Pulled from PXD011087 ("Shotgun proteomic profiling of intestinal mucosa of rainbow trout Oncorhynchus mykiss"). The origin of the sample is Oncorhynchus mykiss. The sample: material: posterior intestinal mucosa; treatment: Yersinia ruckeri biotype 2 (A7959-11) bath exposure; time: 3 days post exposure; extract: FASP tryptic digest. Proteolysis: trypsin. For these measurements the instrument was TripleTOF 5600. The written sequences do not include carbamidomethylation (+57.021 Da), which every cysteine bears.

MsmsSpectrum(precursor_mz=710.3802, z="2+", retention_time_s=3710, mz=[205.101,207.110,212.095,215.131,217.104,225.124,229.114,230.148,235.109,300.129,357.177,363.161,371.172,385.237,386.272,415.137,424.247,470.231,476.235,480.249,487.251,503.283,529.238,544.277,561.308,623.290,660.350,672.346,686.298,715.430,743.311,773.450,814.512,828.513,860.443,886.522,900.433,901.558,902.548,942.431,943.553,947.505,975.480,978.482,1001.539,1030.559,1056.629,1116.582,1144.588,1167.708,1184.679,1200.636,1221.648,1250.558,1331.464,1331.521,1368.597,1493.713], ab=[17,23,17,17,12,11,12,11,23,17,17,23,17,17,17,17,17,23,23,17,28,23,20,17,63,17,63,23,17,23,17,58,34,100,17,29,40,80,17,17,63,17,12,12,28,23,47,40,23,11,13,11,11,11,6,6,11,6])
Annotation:
* 561.31 = y5
* 773.45 = y7 +IV
* 886.52 = y8 +I
* 1116.58 = y10 +DD
* 205.10 = b2 +GF
* 1144.59 = b11
* 544.28 = y5-NH3
Suggested sequence: GFVDDIIVPSTTR
Reliability: 0.98
Other candidates: none
Neutral mass: 1418.746 Da
Residues the ladder does not order: G1-F2, I7-V8, P9-T11, T12-R13